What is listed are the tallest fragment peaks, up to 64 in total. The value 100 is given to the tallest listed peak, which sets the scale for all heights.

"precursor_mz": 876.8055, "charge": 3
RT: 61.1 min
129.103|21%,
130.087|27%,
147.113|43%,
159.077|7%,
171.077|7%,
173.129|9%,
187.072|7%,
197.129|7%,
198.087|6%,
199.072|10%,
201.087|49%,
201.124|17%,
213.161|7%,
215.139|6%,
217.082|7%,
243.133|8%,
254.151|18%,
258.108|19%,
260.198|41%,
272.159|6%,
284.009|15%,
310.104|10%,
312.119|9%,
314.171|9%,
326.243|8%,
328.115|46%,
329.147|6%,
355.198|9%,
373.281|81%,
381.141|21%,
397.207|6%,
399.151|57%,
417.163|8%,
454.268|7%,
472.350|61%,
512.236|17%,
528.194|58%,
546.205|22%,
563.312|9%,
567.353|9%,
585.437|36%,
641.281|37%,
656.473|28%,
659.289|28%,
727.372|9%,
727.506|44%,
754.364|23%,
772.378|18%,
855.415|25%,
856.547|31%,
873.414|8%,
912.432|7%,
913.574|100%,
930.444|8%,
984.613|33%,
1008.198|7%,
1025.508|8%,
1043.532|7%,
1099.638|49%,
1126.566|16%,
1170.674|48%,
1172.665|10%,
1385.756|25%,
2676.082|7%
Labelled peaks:
mz,ion
147.113,y1
260.198,y2
373.281,y3
472.350,y4
585.437,y5
656.473,y6
727.506,y7
856.547,y8
913.574,y9
984.613,y10
1099.638,y11
1170.674,y12
1385.756,y15
217.082,b2
417.163,b4
546.205,b5
659.289,b6
772.378,b7
873.414,b8
930.444,b9
1043.532,b10
129.103,y1-H2O
130.087,y1-NH3
199.072,b2-H2O
328.115,b3-H2O
399.151,b4-H2O
528.194,b5-H2O
641.281,b6-H2O
754.364,b7-H2O
855.415,b8-H2O
912.432,b9-H2O
1025.508,b10-H2O
1126.566,b11-H2O
159.077,internal-TG
173.129,internal-TV-CO
187.072,internal-AD
197.129,internal-LT-H2O
201.087,internal-EA
201.124,internal-TV
213.161,internal-LV
215.139,internal-LT
243.133,internal-EI
254.151,internal-LTG-H2O
258.108,internal-AAD
272.159,internal-LTG
314.171,internal-AEI
326.243,internal-LVL
329.147,internal-AADA
Plausible peptides: {"ESEAEILTGLTVGSAADAGEAALVLLK": "near certain, 99%"}
Modifications: none; Matched intensity: 89%; Bonds covered: 21 of 26; Protein match: Ribokinase (RBKS, Q9H477); Species: Homo sapiens; Observed mass: 2627.395 Da; Residues whose order the peaks leave open: E1-S2, E3-A4, T11-V12, G13-A15

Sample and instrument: The sample is from Homo sapiens. Fragment ions were generated by HCD.